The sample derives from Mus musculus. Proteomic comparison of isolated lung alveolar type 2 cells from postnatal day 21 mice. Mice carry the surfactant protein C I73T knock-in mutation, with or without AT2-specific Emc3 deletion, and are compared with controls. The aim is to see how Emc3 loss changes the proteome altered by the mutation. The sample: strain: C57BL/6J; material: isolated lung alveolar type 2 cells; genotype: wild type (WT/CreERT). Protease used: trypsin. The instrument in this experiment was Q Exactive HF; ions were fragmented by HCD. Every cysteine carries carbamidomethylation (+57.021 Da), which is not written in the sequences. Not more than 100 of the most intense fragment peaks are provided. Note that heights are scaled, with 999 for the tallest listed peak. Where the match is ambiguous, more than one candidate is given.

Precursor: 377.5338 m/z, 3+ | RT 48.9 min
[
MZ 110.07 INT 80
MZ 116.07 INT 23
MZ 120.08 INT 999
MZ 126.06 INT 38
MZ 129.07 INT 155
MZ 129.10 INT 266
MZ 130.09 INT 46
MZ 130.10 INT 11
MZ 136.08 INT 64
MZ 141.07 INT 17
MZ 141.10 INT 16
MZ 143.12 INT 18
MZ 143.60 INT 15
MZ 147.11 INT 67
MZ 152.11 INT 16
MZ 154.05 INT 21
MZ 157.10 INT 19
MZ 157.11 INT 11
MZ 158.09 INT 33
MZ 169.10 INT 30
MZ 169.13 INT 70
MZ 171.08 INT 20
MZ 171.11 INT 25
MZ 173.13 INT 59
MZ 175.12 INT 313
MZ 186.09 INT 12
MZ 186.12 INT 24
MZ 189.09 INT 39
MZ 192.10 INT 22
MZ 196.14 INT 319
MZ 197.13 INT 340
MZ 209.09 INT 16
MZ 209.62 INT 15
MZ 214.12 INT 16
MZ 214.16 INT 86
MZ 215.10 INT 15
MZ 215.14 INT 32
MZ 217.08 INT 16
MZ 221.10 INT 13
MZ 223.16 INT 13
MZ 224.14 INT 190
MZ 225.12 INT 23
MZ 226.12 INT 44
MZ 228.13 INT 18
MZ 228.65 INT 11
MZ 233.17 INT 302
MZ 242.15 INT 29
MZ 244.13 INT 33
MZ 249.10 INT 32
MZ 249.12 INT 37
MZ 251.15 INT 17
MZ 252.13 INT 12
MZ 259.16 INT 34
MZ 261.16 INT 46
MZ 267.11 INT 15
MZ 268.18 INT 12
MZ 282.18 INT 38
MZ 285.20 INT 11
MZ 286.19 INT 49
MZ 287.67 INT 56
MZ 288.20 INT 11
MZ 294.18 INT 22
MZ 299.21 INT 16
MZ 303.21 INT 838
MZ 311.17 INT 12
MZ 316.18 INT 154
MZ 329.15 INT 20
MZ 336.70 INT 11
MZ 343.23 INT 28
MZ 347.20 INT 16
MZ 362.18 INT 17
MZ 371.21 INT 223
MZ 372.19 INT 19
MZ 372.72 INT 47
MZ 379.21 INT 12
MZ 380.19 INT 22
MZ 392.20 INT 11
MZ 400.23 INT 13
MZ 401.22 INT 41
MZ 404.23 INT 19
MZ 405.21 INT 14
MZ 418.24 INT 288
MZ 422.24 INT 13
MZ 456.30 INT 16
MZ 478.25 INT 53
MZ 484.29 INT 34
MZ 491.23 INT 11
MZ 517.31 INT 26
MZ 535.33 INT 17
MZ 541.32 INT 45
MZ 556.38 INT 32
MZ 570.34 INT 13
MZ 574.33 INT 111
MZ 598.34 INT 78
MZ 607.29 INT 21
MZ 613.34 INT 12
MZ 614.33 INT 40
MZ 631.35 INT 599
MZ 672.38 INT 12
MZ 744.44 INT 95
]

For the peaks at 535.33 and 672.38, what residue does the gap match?
Delta = 137.05; match: histidine (H) (residue mass 137.06).

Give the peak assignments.
* 147.11 = y(1)+ +K
* 294.18 = y(2)+ +F
* 422.24 = y(3)+ +Q
* 535.33 = y(4)+ +L
* 672.38 = y(5)+ +H
* 336.70 = y(5)++
* 401.22 = y(6)++ +E
* 217.08 = b(2)+ +SE
* 129.10 = y(1)-H2O+
* 130.09 = y(1)-NH3+
* 404.23 = y(3)-H2O+
* 405.21 = y(3)-NH3+
* 189.09 = a(2)+
* 110.07 = immonium H
* 120.08 = immonium F

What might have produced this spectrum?
SEIEHLQFK (prob. 99%)
Probably co-isolated: QIFLGGVDKR/3 at m/z 378.22, with y(1)+ 175.12, b(2)+ 242.15, y(2)+ 303.21, y(3)+ 418.24, y(4)+ 517.31, y(5)+ 574.33, y(6)+ 631.35, y(7)+ 744.44